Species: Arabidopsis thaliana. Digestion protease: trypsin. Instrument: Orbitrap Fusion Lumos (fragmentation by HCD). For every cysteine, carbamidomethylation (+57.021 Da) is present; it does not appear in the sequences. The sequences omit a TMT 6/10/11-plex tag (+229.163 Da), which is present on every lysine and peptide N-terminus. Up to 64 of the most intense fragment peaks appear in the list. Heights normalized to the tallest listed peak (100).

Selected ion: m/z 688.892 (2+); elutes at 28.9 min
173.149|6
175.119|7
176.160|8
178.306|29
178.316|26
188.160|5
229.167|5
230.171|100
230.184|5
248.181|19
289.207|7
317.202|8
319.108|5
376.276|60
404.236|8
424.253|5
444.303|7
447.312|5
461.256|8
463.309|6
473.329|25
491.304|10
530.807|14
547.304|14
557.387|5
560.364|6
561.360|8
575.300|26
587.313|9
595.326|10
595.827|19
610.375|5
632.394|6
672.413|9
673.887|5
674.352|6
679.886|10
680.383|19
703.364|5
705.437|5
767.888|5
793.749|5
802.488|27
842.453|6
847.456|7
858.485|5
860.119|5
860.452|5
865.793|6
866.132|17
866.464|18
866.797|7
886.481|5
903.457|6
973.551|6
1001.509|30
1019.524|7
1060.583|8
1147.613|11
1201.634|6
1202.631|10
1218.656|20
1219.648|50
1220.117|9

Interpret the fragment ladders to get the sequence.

A neutral mass of 1375.769 Da follows from the precursor at m/z 688.892 with charge 2+.

y series, read from the C-terminus, starting from water plus a proton (19.018):
y1 376.276: +357.258 = K(+229.16)
y2 491.304: +115.028 = D
y4 705.437: +214.133 = a gap that could be L/I + T
y5 802.488: +97.051 = P
y7 973.551: +171.063 = a gap that could be G + N
y8 1060.583: +87.032 = S
Step from the final y ion to the whole peptide (MH+): 316.19 = S with the terminal +229.16

b series, read from the N-terminus, starting from a proton (1.007):
b1 317.202: +316.195 = S with the terminal +229.16
b2 404.236: +87.034 = S
b3 461.256: +57.020 = G
b4 575.300: +114.044 = N
b? 886.481: +311.181 = residues not identified by this step
b? 1001.509: +115.028 = D
Final b -> MH+ less water: 357.26 = K(+229.16)

Together the steps give SSGNP<gap 214.133>DK, with each open stretch written as its mass.

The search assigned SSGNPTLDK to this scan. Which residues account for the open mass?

- TL: calculated 214.132, observed 214.133
Peptide mass: 1375.771 Da (calculated).

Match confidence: very high, 99%
Peak assignments:
| m/z | ion |
|---|---|
| 230.171 | whole tag |
| 289.207 | a1+ |
| 317.202 | b1+ |
| 376.276 | y1+ |
| 404.236 | b2+ |
| 461.256 | b3+ |
| 491.304 | y2+ |
| 547.304 | a4+ |
| 575.300 | b4+ |
| 679.886 | p-H2O++ |
| 680.383 | p-NH3++ |
| 705.437 | y4+ |
| 802.488 | y5+ |
| 858.485 | a7+ |
| 886.481 | b7+ |
| 973.551 | y7+ |
| 1001.509 | b8+ |
| 1060.583 | y8+ |